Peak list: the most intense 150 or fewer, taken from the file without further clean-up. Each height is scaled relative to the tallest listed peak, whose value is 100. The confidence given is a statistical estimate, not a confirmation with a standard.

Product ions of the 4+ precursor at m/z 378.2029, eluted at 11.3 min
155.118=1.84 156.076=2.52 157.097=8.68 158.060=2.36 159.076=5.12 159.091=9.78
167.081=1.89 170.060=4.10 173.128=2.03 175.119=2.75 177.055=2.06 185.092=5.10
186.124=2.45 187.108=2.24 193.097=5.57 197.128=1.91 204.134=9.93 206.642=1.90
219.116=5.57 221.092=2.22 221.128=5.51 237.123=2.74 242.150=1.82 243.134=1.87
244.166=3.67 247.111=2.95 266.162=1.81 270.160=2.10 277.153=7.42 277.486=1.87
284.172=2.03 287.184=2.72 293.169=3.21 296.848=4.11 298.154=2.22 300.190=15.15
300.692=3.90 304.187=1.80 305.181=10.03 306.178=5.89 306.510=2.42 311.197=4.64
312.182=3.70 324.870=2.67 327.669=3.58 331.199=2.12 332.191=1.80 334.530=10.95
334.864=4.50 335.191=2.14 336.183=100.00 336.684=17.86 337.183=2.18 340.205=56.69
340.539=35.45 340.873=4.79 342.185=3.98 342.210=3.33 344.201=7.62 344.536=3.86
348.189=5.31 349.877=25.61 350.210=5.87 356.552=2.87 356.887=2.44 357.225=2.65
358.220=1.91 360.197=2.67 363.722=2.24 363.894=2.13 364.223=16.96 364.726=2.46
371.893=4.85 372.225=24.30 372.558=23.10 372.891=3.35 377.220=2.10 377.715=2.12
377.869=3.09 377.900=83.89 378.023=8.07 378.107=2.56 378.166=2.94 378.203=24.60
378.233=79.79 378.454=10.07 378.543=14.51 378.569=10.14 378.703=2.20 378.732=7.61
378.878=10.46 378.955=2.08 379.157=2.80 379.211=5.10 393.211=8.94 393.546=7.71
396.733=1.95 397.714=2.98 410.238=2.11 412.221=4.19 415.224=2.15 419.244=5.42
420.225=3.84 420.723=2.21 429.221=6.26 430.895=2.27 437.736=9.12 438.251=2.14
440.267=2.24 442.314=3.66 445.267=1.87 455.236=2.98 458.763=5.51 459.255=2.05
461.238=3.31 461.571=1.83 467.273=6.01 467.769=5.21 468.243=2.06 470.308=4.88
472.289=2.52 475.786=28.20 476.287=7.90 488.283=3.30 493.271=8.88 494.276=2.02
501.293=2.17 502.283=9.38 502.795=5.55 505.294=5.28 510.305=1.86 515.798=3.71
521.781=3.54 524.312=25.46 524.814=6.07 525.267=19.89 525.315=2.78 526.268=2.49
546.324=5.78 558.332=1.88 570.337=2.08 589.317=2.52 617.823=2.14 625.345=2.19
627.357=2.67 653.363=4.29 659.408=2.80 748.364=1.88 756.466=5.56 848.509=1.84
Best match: RVRSGDWKGYTGK (prob. 99%)
Modifications: none
Formula: C66H104N22O19
Theoretical neutral mass: 1508.7848 Da
Error: -1.5 ppm
Explained intensity: 23%
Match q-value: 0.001
Observed mass: 1508.782 Da
Order not shown by the fragments: R1-R3, S4-D6
Peak identities: {"204.134": "y2 +GK", "305.181": "y3 +T", "468.243": "y4 +Y", "525.267": "y5 +G", "653.363": "y6 +K", "420.225": "y7²⁺ +W", "206.642": "b3²⁺ +RVR", "336.183": "b6²⁺ +SGD", "429.221": "b7²⁺ +W", "493.271": "b8²⁺ +K", "521.781": "b9²⁺ +G", "348.189": "b9³⁺", "455.236": "b12³⁺ +YTG", "186.124": "y2-H2O", "187.108": "y2-NH3", "270.160": "b5-NH3²⁺", "327.669": "b6-NH3²⁺", "378.203": "parent⁴⁺", "159.091": "immonium W", "336.684": "b6²⁺ iso1", "337.183": "b6²⁺ iso2", "378.454": "parent⁴⁺ iso1", "378.703": "parent⁴⁺ iso2", "378.955": "parent⁴⁺ iso3", "420.723": "y7²⁺ iso1", "526.268": "y5 iso1"}
Probably mixed in: RLSIHLQHK, charge 3, m/z 377.90; its peaks: y2 284.172, b3 357.225, b4 470.308, y4 525.315, b7 848.509

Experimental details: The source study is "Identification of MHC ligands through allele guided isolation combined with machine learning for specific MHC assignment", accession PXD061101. The sample derives from Homo sapiens. Sample details: strain: LP-1; material: cell line MHC class I immunopeptides; extract: sequential acetonitrile elution (mix). Prep note: protease digestion skipped. Mass spectrometer: Q Exactive. Fragmentation method: HCD.